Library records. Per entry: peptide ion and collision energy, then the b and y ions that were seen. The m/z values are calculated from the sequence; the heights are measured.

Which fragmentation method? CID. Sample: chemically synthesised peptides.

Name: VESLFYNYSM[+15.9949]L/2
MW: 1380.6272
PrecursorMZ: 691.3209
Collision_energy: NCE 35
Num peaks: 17
229.12 2 b2
279.14 4 y2
316.15 2 b3
366.17 15 y3
429.23 6 b4
529.23 27 y4
576.30 31 b5
643.28 100 y5
739.37 74 b6
806.34 52 y6
853.41 20 b7
953.41 22 y7
1016.47 16 b8
1066.49 3 y8
1103.50 4 b9
1153.52 2 y9
1250.54 9 b10

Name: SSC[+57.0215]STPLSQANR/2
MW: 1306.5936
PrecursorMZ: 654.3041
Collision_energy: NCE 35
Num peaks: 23
289.16 3 y2
335.10 4 b3
360.20 6 y3
393.22 1 y7++
422.13 2 b4
487.26 17 y9++
488.26 12 y4
523.18 13 b5
567.27 21 y10++
575.29 16 y5
610.79 1 y11++
620.23 1 b6
688.37 1 y6
733.32 5 b7
785.43 100 y7
820.35 2 b8
886.47 11 y8
948.41 3 b9
973.51 11 y9
1019.45 3 b10
1133.49 3 b11
1133.54 3 y10
1220.57 1 y11

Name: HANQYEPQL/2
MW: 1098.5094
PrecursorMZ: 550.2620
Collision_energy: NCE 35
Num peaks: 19
209.10 1 b2
226.11 15 b4++
260.16 1 y2
307.64 1 b5++
323.15 1 b3
357.21 69 y3
372.16 1 b6++
420.69 1 b7++
451.20 2 b4
484.71 17 b8++
486.26 5 y4
614.27 7 b5
649.32 1 y5
743.31 100 b6
777.38 1 y6
840.36 1 b7
891.42 1 y7
962.46 1 y8
968.42 5 b8

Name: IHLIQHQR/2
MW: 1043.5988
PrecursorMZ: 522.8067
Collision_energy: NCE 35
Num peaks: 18
175.12 6 y1
239.16 1 b4++
251.15 43 b2
303.18 11 y2
303.19 11 b5++
341.19 3 y5++
364.23 54 b3
397.74 3 y6++
440.24 11 y3
466.26 45 y7++
477.32 16 b4
568.30 31 y4
605.38 5 b5
681.38 40 y5
742.44 8 b6
794.46 100 y6
870.49 8 b7
931.52 1 y7

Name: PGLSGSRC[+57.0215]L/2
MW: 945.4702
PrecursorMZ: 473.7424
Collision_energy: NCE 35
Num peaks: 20
155.08 25 b2
268.14 21 y4++
268.17 21 b3
292.13 6 y2
328.18 2 b7++
340.16 1 y6++
355.20 12 b4
396.71 3 y7++
408.20 13 b8++
412.22 5 b5
425.22 2 y8++
448.23 4 y3
499.25 1 b6
535.27 12 y4
592.29 56 y5
655.35 6 b7
679.32 100 y6
792.40 30 y7
815.38 1 b8
849.42 34 y8

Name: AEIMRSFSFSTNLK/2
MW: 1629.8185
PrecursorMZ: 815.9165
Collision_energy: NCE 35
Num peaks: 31
260.20 10 y2
314.17 5 b3
374.24 11 y3
418.21 2 b7++
445.21 4 b4
472.25 3 y8++
475.29 74 y4
535.26 10 b9++
562.32 28 y5
601.31 22 b5
629.30 5 b11++
659.33 9 y11++
686.32 18 b12++
688.34 18 b6
709.39 17 y6
715.88 100 y12++
742.86 37 b13++
780.40 58 y13++
796.42 29 y7
835.41 23 b7
922.45 30 b8
943.49 12 y8
1030.52 22 y9
1069.51 50 b9
1156.55 28 b10
1186.62 5 y10
1257.59 29 b11
1317.66 2 y11
1371.64 42 b12
1430.75 2 y12
1484.72 41 b13

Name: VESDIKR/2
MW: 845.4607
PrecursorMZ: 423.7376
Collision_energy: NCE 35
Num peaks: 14
175.12 7 y1
229.12 27 b2
303.21 3 y2
309.68 38 y5++
316.15 3 b3
336.68 1 b6++
374.20 17 y6++
416.30 11 y3
431.18 2 b4
531.32 8 y4
544.26 2 b5
618.36 100 y5
672.36 2 b6
747.40 9 y6

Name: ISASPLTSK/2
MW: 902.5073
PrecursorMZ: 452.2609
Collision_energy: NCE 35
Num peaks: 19
147.11 1 y1
201.12 31 b2
224.64 1 y4++
234.14 2 y2
272.16 2 b3
273.17 2 y5++
335.19 3 y3
352.20 2 y7++
359.19 9 b4
395.72 2 y8++
448.28 1 y4
456.25 1 b5
545.33 23 y5
569.33 2 b6
632.36 23 y6
670.38 1 b7
703.40 100 y7
757.41 1 b8
790.43 40 y8

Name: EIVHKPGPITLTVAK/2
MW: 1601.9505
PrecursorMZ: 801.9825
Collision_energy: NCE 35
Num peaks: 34
243.13 1 b2
317.22 2 y3
342.20 8 b3
373.24 1 y7++
381.22 1 b7++
418.27 2 y4
450.28 1 y9++
479.26 12 b4
486.29 2 b9++
531.35 2 y5
562.86 1 y11++
593.35 2 b11++
607.36 26 b5
631.39 13 y12++
632.40 2 y6
680.92 6 y13++
693.41 3 b13++
704.41 2 b6
728.93 8 b14++
737.46 11 y14++
745.48 4 y7
761.43 5 b7
842.53 2 y8
858.48 1 b8
899.56 3 y9
971.57 1 b9
996.61 100 y10
1124.70 13 y11
1185.70 1 b11
1261.76 1 y12
1286.75 1 b12
1360.83 1 y13
1385.82 2 b13
1456.85 2 b14

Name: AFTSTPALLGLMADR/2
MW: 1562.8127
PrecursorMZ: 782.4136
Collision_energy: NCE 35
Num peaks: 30
290.15 2 y2
320.16 6 b3
361.18 8 y3
388.21 1 y7++
407.19 1 b4
480.27 2 y9++
492.22 16 y4
508.24 11 b5
528.80 3 y10++
579.32 3 y11++
605.29 7 b6
605.31 7 y5
662.33 35 y6
673.36 16 y13++
746.90 8 y14++
775.41 14 y7
789.41 1 b8
888.50 7 y8
902.50 10 b9
959.52 7 b10
959.53 7 y9
1056.59 100 y10
1072.60 7 b11
1157.63 7 y11
1203.64 4 b12
1244.67 7 y12
1274.68 2 b13
1345.71 4 y13
1389.71 3 b14
1492.78 1 y14

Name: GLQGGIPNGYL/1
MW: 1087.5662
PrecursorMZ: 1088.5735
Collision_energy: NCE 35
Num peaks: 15
352.19 1 y3
356.19 1 b4
413.21 1 b5
466.23 1 y4
526.30 6 b6
563.28 100 y5
623.35 1 b7
676.37 2 y6
733.39 2 y7
737.39 2 b8
790.41 5 y8
794.42 2 b9
918.47 7 y9
957.48 20 b10
1031.55 1 y10